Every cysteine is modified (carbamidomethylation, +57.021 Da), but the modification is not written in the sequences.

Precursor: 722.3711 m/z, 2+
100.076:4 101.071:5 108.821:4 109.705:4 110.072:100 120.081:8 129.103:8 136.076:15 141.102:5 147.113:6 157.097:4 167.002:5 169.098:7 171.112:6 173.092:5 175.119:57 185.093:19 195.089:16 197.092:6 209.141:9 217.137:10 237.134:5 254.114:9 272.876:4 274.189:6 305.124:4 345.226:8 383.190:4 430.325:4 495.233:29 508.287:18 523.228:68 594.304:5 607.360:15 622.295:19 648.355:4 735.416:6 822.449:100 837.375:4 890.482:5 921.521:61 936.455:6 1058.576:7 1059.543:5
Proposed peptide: (fo)-VSGGGHVSQVYAVR
ID confidence: 85%
Competing matches: something unlisted (15%)
Theoretical neutral mass: 1442.7266 Da
Precursor mass error: +0.7 ppm
Share of listed intensity explained: 84%
Taxon: Sordaria macrospora
Observed mass: 1442.728 Da
Residues whose order the peaks leave open: V1-G5
Explained peaks: 110.07 -> imm(H); 822.45 -> y(7); 523.23 -> b(6); 921.52 -> y(8); 175.12 -> y(1); 495.23 -> a(6); 622.30 -> b(7); 508.29 -> y(4); 195.09 -> int. GH; 136.08 -> imm(Y); 607.36 -> y(5); 209.14 -> int. HV-CO; 254.11 -> b(3)-H2O; 345.23 -> y(3); 1058.58 -> y(9); 274.19 -> y(2); 936.46 -> b(10); 197.09 -> b(2)-H2O; 735.42 -> y(6); 171.11 -> int. AV; 101.07 -> imm(Q); 237.13 -> int. HV; 594.30 -> a(7); 100.08 -> a(1); 837.38 -> b(9)

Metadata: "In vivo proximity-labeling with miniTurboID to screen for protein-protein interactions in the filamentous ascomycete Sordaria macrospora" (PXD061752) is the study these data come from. The analysed material came from Sordaria macrospora. Proximity labeling (BioID) with a smaller miniTurboID biotin ligase was tested in the filamentous fungus Sordaria macrospora, using the STRIPAK interactor SCI1 as bait. Strains expressing SCI1-TurboID, SCI1-miniTurboID (complementing a sci1 deletion) or free TurboID (control) were grown in three biological replicates, and biotinylated proteins were enriched and identified by label-free LC-MS. Peptides were produced with trypsin as the protease. Recorded on Q Exactive HF. Fragment peaks have been charge-reduced to 1+ wherever their charge could be determined.